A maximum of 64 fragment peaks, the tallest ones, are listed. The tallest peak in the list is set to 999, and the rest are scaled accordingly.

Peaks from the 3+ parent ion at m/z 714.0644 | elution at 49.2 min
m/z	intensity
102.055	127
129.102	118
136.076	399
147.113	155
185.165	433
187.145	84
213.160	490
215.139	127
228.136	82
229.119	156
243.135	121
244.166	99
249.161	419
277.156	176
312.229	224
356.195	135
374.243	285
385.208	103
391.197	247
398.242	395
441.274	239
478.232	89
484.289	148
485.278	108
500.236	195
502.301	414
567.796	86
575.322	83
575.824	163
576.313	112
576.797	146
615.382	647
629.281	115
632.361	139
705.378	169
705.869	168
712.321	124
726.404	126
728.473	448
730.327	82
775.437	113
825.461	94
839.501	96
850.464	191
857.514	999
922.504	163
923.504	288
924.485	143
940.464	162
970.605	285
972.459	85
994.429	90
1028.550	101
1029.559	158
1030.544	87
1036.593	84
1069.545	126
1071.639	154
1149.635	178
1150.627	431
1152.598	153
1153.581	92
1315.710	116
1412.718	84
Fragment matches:
ion	m/z
imm E	102.055
y1-H2O	129.102
y1	147.113
a2	185.165
int TI-CO	187.145
b2	213.160
int TI	215.139
int NI	228.136
int VE	229.119
y4-NH3(2+)	243.135
b3	312.229
int LQN	356.195
y3	374.243
int PTSV	385.208
b4	441.274
y4-H2O	484.289
y4-NH3	485.278
int PTSVD	500.236
y4	502.301
y5	615.382
int PTSVDE	629.281
b7	726.404
y6	728.473
b8	825.461
y7-H2O	839.501
y15(2+)	850.464
y7	857.514
b9-H2O	922.504
y8	970.605
b10	1069.545
y9	1071.639
b11-H2O	1152.598
y11	1315.710
b13	1412.718
Call: VIVEPTSVDETIEILQNIK
ID confidence: near certain, 99%
Modified residues: none
Formula: C95H162N22O33
Theoretical neutral mass: 2139.1675 Da
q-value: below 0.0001
Source protein: ATPase AAA-2 domain protein (Celly_2413, F0RHG4)
Species: Cellulophaga lytica
Order taken from the database: V1-I2, P5-S7, D9-E10, N17-I18

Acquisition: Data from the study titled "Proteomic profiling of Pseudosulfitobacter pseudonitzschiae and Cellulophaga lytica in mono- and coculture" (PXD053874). Species listed for the study: Cellulophaga lytica and Pseudosulfitobacter pseudonitzschiae. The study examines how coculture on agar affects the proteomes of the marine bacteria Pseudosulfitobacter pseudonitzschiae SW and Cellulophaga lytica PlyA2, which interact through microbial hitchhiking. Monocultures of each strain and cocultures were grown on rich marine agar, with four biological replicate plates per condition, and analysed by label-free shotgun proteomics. Digestion was done with trypsin. Fragmentation was carried out by HCD, with Orbitrap Exploris 480 as the instrument.